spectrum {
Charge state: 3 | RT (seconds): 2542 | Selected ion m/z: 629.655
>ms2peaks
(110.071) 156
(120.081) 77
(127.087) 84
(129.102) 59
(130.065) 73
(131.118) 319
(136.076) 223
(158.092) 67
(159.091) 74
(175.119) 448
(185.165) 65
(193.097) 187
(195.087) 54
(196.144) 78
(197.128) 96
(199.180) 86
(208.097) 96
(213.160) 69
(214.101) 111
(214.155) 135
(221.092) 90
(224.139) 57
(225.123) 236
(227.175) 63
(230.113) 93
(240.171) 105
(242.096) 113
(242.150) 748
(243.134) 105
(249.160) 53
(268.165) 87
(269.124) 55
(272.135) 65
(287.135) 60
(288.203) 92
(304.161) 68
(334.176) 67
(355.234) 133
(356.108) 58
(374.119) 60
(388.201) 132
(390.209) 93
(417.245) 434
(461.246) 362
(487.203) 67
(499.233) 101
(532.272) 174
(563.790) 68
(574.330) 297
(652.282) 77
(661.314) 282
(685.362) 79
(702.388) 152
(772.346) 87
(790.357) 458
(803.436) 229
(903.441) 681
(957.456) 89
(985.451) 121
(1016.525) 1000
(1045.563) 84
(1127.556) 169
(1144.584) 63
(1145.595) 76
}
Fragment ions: y1 (175.119); y3 (390.209); y4 (461.246); y5 (574.330); y6 (702.388); y7 (803.436); y10 (1145.595); b2 (221.092); b3 (334.176); b9 (985.451); y1-NH3 (158.092); y2-NH3 (272.135); y6-NH3 (685.362); a2 (193.097); a9 (957.456); internal ATN-H2O (269.124); internal ATN (287.135); imm H (110.071); imm Y (136.076); imm W (159.091)
First choice: GYLVGHN(deam)GWVTQIATNR - 0.90
Backbone bonds with an ion: 10 of 16; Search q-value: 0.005; Protein match: Small ribosomal subunit protein RACK1 (O3P69_009504, A0A068CA57); Location: 9-25; Protein's organism: Scylla paramamosain; Precursor neutral mass: 1885.943 Da

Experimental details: Sampled organism(s): Scylla paramamosain. Protease for the digest: trypsin. Peptides were fragmented with HCD and the spectra were recorded on Orbitrap Fusion Lumos.